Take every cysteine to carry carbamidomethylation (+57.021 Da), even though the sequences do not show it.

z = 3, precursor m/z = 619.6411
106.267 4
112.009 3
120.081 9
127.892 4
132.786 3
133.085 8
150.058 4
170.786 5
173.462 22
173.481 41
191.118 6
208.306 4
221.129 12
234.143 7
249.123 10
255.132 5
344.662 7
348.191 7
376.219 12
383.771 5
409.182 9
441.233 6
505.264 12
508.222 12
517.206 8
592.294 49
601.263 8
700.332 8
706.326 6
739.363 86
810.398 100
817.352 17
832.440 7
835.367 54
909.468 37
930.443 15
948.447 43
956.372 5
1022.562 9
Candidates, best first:
1. TFVCPTEIVAFSEAASK, probability 99%
Formula: C83H129N19O27S
Monoisotopic mass: 1855.9026 Da
From protein: thioredoxin-dependent peroxiredoxin (tpx1, B6K010)
Location: 45-61
Organism: Schizosaccharomyces japonicus
Neutral mass: 1855.901 Da
Termini: one end was not made by the enzyme
Interpreted peaks: 234.143 [y2] | 376.219 [y4] | 505.264 [y5] | 592.294 [y6] | 739.363 [y7] | 810.398 [y8] | 909.468 [y9] | 1022.562 [y10] | 249.123 [b2] | 348.191 [b3] | 508.222 [b4] | 706.326 [b6] | 835.367 [b7] | 948.447 [b8] | 817.352 [b7-H2O] | 930.443 [b8-H2O] | 221.129 [a2] | 441.233 [PTEI internal] | 120.081 [imm. F]

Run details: The sample was prepared from Schizosaccharomyces japonicus. The sample: material: vegetative cells; genotype: Pab2-TurboID fusion; treatment: bait: Pab2-TurboID proximity labeling; extract: streptavidin enrichment of biotinylated proteins. Cleavage enzyme: trypsin. Measured on Orbitrap Fusion (HCD).